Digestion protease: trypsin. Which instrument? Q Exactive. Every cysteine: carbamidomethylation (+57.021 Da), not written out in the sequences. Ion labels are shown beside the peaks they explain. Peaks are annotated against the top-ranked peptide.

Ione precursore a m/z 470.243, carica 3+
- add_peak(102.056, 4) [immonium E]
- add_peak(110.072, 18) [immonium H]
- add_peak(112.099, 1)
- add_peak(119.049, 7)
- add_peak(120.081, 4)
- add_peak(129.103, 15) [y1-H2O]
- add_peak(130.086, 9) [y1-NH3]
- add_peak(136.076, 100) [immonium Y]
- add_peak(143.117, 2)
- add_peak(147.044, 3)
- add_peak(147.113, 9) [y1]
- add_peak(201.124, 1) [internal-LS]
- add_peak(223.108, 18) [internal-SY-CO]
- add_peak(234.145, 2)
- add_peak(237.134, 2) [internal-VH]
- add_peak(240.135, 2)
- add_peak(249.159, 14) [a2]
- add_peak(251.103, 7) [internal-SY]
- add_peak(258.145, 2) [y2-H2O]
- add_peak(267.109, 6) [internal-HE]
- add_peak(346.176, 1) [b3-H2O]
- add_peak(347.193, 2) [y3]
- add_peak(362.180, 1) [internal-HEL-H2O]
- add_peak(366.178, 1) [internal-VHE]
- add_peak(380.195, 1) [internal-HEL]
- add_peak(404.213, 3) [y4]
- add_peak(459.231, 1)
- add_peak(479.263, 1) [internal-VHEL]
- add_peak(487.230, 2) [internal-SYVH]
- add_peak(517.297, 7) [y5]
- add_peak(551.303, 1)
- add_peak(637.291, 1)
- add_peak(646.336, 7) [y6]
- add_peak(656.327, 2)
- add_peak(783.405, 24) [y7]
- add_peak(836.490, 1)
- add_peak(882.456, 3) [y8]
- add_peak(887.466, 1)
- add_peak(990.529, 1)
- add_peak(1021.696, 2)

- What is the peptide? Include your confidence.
    YLSYVHELGAEK: 98%

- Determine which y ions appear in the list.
  y1, y3, y4, y5, y6, y7 and y8.

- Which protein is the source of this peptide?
  UspA domain-containing protein (TPE_0483, S6A802, Treponema pedis), residues 76 to 87.